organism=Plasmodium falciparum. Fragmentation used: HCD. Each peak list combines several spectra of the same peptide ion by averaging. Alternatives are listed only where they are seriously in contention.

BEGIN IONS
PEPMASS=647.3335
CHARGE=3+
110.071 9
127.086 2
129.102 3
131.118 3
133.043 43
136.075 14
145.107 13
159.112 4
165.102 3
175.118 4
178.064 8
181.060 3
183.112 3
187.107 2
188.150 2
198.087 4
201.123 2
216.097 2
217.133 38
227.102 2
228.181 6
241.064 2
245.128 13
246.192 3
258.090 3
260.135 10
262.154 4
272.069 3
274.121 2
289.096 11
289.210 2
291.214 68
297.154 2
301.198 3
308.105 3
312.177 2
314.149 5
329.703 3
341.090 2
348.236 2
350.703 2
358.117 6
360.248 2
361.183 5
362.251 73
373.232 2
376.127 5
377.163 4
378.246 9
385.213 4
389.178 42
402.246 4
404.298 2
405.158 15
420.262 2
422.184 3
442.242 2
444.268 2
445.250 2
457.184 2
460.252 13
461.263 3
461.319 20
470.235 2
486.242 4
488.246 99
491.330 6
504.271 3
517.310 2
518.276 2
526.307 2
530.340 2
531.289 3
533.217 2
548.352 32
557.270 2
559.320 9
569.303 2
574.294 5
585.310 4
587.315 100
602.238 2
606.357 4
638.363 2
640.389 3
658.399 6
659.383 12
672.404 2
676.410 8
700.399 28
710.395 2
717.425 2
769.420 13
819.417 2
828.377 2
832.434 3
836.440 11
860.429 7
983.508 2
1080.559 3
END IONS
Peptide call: (+144.10)-DEVVIC(+57.02)PFC(+57.02)QSVAK(+144.10)
P(correct): 99%
Formula: C79[13C]6H138N20[15N]2O25S2
Monoisotopic mass: 1938.9787 Da
Intensity explained: 79%
Bonds covered: 13 of 13
Annotation: imm C(cam) (133.043), whole tag (145.107), int SV-CO (159.112), int SV (187.107), int QS-H2O (198.087), int QS (216.097), int PF-CO (217.133), int PF (245.128), int C(+57.02)P (258.090), b1 (260.135), int IC(+57.02) (274.121), int C(+57.02)Q (289.096), y1 (291.214), int FC(+57.02) (308.105), y5-H2O^2 (329.703), int C(+57.02)QS-H2O (358.117), a2 (361.183), y2 (362.251), int C(+57.02)QS (376.127), b2 (389.178), int C(+57.02)PF (405.158), a3 (460.252), a3 13C (461.263), y3 (461.319), b3-H2O (470.235), b3 (488.246), y4-H2O (530.340), int PFC(+57.02)Q (533.217), y4 (548.352), a4 (559.320), b4-H2O (569.303), b4 (587.315), y5-H2O (658.399), y5-NH3 (659.383), a5 (672.404), y5 (676.410), b5 (700.399), y6-NH3 (819.417), a6 (832.434), y6 (836.440), b6 (860.429), y7 (983.508), y8 (1080.559)